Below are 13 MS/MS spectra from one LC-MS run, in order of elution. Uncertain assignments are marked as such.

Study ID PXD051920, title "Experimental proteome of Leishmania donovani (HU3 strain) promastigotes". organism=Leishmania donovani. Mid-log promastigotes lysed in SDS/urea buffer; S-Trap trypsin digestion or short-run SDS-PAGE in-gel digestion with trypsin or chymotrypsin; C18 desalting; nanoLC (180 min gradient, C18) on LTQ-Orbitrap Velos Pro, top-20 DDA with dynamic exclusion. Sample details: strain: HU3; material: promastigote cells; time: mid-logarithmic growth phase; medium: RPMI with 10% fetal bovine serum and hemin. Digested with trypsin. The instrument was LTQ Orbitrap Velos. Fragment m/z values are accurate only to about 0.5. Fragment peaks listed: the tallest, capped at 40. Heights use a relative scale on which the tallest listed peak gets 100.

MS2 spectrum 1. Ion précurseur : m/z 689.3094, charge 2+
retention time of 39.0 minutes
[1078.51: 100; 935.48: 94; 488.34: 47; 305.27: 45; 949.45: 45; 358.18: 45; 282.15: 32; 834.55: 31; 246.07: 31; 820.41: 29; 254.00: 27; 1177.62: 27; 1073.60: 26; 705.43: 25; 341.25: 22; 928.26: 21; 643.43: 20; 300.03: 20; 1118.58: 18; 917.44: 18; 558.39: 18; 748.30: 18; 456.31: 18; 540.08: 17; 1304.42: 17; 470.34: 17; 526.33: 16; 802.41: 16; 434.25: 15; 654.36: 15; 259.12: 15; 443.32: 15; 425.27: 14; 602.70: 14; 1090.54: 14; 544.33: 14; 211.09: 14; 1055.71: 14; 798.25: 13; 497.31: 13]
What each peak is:
  305.27 y3 +SAK
  820.41 y7
  935.48 y8 +D
  1078.51 y9 +E(me)
  540.08 y9++
  1177.62 y10 +V
  443.32 b4
  558.39 b5 +D
  1073.60 b9
  544.33 y5-H2O
  802.41 y7-H2O
  282.15 b3-H2O
  425.27 b4-H2O
  917.44 y8-H2O or a8
Proposed peptide: EAVE(me)DEEEQSAK - 0.15; EAVEDEEE(me)QSAK - 0.15; EAVEDEE(me)EQSAK - 0.05
The site of the modification is ambiguous.
Observed mass: 1376.604 Da

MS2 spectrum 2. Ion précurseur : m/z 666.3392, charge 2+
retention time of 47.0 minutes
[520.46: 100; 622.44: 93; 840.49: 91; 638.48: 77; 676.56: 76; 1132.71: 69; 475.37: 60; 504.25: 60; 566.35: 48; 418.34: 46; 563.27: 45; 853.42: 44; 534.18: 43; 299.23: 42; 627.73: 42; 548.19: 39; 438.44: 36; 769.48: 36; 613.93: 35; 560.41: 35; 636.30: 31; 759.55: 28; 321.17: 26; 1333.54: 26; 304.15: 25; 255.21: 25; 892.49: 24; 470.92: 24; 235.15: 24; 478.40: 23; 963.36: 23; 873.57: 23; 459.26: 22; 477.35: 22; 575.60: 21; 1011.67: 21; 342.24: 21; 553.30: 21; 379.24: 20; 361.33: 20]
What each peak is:
  361.33 y3 +AE(me)K
  418.34 y4 +G
  769.48 y7 +LHT
  840.49 y8 +A
  1132.71 y10 +YE
  563.27 b5
Proposed peptide: AQYEALHTGAE(me)K - 0.85
Modifications: methylation on E11
Mass error: +9.1 ppm
Bond coverage: 5 of 11
Observed mass: 1330.664 Da

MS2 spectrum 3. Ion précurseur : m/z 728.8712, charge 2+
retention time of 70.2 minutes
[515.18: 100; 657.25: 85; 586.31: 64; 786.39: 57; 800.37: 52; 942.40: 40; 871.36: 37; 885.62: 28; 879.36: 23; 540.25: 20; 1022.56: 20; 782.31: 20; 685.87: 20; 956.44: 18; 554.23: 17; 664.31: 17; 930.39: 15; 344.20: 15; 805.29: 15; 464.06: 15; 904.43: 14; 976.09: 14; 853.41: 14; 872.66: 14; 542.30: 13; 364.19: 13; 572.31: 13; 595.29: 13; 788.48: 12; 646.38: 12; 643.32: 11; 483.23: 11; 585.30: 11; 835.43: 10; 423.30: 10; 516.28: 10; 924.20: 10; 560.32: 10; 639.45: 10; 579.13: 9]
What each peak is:
  515.18 y5
  586.31 y6 +A
  657.25 y7 +A
  786.39 y8 +E
  956.44 y10 +AV
  664.31 y13++ +VE(me)E
  572.31 b5
  800.37 b7 +VE
  871.36 b8 +A
  942.40 b9 +A
  483.23 b4-H2O
  554.23 b5-H2O
  782.31 b7-H2O
  853.41 b8-H2O
  344.20 a3
  643.32 a6
  516.28 y5 iso1
Proposed peptide: EVE(me)EAVEAAPAAEK - 0.15; EVEE(me)AVEAAPAAEK - 0.15
The site of the modification is ambiguous.
Observed mass: 1455.728 Da

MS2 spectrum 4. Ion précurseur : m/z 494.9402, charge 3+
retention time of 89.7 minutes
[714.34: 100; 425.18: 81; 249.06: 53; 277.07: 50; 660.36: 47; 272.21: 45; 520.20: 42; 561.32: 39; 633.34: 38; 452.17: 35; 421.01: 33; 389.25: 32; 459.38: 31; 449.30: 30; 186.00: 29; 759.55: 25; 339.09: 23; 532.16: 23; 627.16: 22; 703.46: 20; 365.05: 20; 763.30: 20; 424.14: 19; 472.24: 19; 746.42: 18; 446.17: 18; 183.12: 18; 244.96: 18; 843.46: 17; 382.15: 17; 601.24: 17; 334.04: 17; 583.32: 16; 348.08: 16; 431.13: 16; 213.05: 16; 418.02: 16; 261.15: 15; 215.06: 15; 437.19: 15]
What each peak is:
  418.02 y4
  561.32 y5 +E(me)
  660.36 y6 +V
  759.55 y7 +V
  583.32 y11++
  389.25 y11+++
  261.15 b2 +YP
  437.19 b4-H2O
Proposed peptide: YPGHVAVVVE(me)AAEK - 0.20; YPGHVAVVVEAAE(me)K - 0.15
The site of the modification is ambiguous.
Observed mass: 1481.799 Da

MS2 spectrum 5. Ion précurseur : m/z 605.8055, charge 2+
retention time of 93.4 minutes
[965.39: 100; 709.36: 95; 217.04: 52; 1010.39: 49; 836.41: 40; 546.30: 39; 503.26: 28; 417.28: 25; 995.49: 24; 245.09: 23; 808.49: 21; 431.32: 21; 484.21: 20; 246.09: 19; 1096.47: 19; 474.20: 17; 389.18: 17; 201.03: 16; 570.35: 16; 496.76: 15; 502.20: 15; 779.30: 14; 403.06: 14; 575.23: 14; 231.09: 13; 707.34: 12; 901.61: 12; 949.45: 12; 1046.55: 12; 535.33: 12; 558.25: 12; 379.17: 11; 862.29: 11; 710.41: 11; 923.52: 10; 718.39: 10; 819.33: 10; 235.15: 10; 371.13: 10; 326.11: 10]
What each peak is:
  417.28 y3 +E(me)VR
  546.30 y4 +E
  709.36 y5 +Y
  808.49 y6 +V
  923.52 y7 +D
  1010.39 y8 +S
  201.03 b2 +IS
  403.06 b4 +SD
  502.20 b5 +V
  484.21 b5-H2O
  710.41 y5 iso1
Proposed peptide: ISSDVYEE(me)VR - 0.75; ISSDVYE(me)EVR - 0.10
The site of the modification is ambiguous.
Observed mass: 1209.596 Da

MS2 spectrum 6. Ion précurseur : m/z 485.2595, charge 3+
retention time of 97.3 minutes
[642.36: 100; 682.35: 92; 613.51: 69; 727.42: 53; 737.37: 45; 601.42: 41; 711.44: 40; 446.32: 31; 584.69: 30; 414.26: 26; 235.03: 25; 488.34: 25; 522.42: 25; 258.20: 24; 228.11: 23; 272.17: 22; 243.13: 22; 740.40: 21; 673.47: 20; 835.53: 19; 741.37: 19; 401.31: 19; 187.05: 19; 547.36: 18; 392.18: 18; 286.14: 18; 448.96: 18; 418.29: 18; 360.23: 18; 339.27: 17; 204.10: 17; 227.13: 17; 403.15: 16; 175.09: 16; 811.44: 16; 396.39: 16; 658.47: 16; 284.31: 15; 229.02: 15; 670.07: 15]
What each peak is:
  446.32 y4
  642.36 y6 +PV
  584.69 y10++
  613.51 y11++ +G
  670.07 y12++ +L
  228.11 b3 +GGL
  414.26 b5 +GE
  811.44 b8 +M(ox)HI
Proposed peptide: GGLGEM(ox)HIPVLADK via the M+1 peak - 0.75; GGLGEMH(ox)IPVLADK via the M+1 peak - 0.05
The site of the modification is ambiguous.
Observed mass: 1452.757 Da (M+1 peak)

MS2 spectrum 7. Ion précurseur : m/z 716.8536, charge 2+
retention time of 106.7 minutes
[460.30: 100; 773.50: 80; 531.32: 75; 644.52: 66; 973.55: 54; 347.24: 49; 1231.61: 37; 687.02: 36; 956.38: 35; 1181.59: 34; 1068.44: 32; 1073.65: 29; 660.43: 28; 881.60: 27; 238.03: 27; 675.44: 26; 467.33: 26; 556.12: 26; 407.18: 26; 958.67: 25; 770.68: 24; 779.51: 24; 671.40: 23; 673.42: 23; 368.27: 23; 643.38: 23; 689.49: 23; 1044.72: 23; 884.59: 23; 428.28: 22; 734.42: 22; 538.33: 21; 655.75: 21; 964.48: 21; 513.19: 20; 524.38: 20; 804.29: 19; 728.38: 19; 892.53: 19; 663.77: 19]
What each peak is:
  347.24 y3 +TAR
  460.30 y4 +L
  531.32 y5 +A
  644.52 y6 +L
  773.50 y7 +E
  958.67 y9 +NA
  1073.65 y10 +D
  660.43 b6
  973.55 b9 +ELA
  643.38 b6-NH3
  884.59 b8-H2O
  956.38 b9-NH3
  1068.44 b10-H2O
Proposed peptide: DTE(me)DNAELALTAR - 0.75; D(me)TEDNAELALTAR - 0.10
The site of the modification is ambiguous.
Observed mass: 1431.693 Da

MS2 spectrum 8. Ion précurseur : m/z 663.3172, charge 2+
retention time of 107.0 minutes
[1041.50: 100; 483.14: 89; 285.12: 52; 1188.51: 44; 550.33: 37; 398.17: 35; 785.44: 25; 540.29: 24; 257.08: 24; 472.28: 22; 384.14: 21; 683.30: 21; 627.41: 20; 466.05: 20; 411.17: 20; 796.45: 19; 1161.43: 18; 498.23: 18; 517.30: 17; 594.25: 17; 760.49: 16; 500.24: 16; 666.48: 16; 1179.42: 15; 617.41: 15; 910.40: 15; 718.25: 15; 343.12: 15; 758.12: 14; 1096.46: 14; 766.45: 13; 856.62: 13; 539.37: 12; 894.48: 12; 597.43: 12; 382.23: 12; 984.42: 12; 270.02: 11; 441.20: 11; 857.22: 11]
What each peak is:
  411.17 y3 +YTK
  540.29 y4 +E
  683.30 y5 +E(me)
  796.45 y6 +L
  910.40 y7 +N
  1041.50 y8 +M
  1188.51 y9 +F
  285.12 b2 +HF
  1179.42 b9
  398.17 b3-H2O
  1161.43 b9-H2O
  257.08 a2
Proposed peptide: HFMNLE(me)EYTK - 0.85; HFMNLEE(me)YTK - 0.05
The site of the modification is ambiguous.
Modifications: methylation on E6
Mass error: +5.8 ppm
Bond coverage: 8 of 9
Observed mass: 1324.620 Da

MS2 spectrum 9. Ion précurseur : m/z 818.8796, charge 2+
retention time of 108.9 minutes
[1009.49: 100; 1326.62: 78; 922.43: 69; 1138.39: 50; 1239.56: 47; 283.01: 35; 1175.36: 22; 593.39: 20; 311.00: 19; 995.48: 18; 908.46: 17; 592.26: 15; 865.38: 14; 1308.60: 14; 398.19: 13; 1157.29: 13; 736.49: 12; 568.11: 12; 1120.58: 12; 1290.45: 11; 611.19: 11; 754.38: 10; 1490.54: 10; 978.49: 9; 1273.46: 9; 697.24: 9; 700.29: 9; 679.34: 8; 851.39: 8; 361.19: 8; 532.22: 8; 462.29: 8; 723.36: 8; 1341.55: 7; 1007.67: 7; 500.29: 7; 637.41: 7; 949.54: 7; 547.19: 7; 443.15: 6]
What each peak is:
  361.19 y3 +TLK
  462.29 y4 +T
  593.39 y5 +M
  736.49 y6 +E(me)
  865.38 y7 +E
  922.43 y8 +G
  1009.49 y9 +S
  1138.39 y10 +E
  1239.56 y11 +T
  1326.62 y12 +S
  311.00 b2 +FY
  398.19 b3 +S
  1175.36 b10
  1490.54 b13 +TTL
  1120.58 y10-H2O
  1308.60 y12-H2O
  697.24 b6-H2O
  754.38 b7-H2O
  1157.29 b10-H2O
  283.01 a2
  611.19 b5-NH3 or y11-H2O++
Proposed peptide: FYSTESGEE(me)MTTLK - 0.85; FYSTESGE(me)EMTTLK - 0.05
The site of the modification is ambiguous.
Modifications: methylation on E9
Mass error: +6.6 ppm
Bond coverage: 11 of 13
Observed mass: 1635.745 Da

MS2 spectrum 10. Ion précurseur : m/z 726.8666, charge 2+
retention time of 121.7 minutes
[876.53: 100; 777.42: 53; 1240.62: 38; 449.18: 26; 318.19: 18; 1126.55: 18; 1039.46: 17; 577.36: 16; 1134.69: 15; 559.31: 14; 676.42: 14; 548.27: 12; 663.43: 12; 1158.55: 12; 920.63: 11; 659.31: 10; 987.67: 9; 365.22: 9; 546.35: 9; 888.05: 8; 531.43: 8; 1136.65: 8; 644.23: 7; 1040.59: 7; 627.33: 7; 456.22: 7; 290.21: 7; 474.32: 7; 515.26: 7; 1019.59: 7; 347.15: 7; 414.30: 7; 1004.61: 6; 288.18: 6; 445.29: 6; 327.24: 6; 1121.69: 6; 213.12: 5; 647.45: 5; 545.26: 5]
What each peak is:
  318.19 y2 +E(me)R
  449.18 y3 +M
  548.27 y4 +V
  663.43 y5 +D
  777.42 y6 +N
  876.53 y7 +V
  1039.46 y8 +Y
  1126.55 y9 +S
  1240.62 y10 +N
  213.12 b2 +IV
  327.24 b3 +N
  414.30 b4 +S
  577.36 b5 +Y
  676.42 b6 +V
  1004.61 b9 +NDV
  559.31 b5-H2O
  659.31 b6-NH3
  987.67 b9-NH3
  1040.59 y8 iso1
Proposed peptide: IVNSYVNDVME(me)R - 0.90
Modifications: methylation on E11
Mass error: +7.4 ppm
Bond coverage: 9 of 11
Observed mass: 1451.719 Da

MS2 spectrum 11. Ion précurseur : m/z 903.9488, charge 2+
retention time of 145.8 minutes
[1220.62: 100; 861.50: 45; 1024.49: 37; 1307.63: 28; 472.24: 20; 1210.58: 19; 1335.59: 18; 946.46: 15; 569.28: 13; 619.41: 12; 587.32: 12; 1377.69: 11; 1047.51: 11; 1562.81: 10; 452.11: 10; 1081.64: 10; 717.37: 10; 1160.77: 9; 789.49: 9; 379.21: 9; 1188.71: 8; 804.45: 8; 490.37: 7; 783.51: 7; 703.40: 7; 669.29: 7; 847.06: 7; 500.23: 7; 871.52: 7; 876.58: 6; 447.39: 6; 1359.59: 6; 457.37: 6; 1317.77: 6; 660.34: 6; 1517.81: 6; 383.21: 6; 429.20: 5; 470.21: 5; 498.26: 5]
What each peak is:
  472.24 y4
  619.41 y5 +F
  804.45 y7 +AN
  861.50 y8 +G
  1024.49 y9 +Y
  1220.62 y11 +PV
  1307.63 y12 +S
  429.20 b4
  500.23 b5 +A
  587.32 b6 +S
  783.51 b8 +PV
  946.46 b9 +Y
  1188.71 b12 +GAN
  1335.59 b13 +F
  569.28 b6-H2O
  1317.77 b13-H2O
Proposed peptide: DVAE(me)ASPVYGANFPMPK - 0.65; D(me)VAEASPVYGANFPMPK - 0.15
The site of the modification is ambiguous.
Observed mass: 1805.883 Da

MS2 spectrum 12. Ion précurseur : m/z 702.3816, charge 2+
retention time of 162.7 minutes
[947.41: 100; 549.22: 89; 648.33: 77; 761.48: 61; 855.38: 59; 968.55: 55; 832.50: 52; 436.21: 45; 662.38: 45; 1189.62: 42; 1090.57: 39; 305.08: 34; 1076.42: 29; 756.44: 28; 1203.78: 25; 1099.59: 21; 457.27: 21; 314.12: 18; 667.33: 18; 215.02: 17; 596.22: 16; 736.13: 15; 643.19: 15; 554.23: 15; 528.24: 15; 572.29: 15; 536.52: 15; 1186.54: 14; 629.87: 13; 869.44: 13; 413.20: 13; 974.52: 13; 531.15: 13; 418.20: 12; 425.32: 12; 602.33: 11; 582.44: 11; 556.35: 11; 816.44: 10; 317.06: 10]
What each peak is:
  305.08 y3 +SAK
  436.21 y4 +M
  549.22 y5 +L
  648.33 y6 +V
  761.48 y7 +L
  832.50 y8 +A
  947.41 y9 +D
  1090.57 y10 +E(me)
  1203.78 y11 +L
  602.33 y11++
  667.33 y12++ +E
  314.12 b3 +AEL
  457.27 b4 +E(me)
  572.29 b5 +D
  643.19 b6 +A
  756.44 b7 +L
  855.38 b8 +V
  968.55 b9 +L
  1099.59 b10 +M
  1186.54 b11 +S
  418.20 y4-H2O
  554.23 b5-H2O
Proposed peptide: AELE(me)DALVLMSAK - 0.85
Modifications: methylation on E4
Mass error: +7.7 ppm
Bond coverage: 11 of 12
Source protein: Chaperonin HSP60, mitochondrial (CGC20_28895, A0A3Q8IVZ2)
Observed mass: 1402.749 Da

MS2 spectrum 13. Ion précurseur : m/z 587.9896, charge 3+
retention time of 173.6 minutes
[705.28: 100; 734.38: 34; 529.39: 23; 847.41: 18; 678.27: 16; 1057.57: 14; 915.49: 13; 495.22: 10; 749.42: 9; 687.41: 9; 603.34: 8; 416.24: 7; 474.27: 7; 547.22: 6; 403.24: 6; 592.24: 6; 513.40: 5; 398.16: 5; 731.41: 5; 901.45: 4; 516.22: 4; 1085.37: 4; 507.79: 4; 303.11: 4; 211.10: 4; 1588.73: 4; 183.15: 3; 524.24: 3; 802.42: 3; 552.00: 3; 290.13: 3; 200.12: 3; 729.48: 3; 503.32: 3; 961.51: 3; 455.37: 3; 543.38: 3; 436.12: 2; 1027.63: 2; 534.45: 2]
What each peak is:
  290.13 y2 +E(me)K
  403.24 y3 +I
  474.27 y4 +A
  603.34 y5 +E
  734.38 y6 +M
  847.41 y7 +L
  1057.57 y9 +PI
  529.39 y9++
  495.22 b4
  592.24 b5 +P
  705.28 b6 +L
  802.42 b7 +P
  915.49 b8 +I
  687.41 b6-H2O
Proposed peptide: HIDEPLPILMEAIE(me)K - 0.90
Modifications: methylation on E14
Mass error: +4.9 ppm
Bond coverage: 10 of 14
Observed mass: 1760.947 Da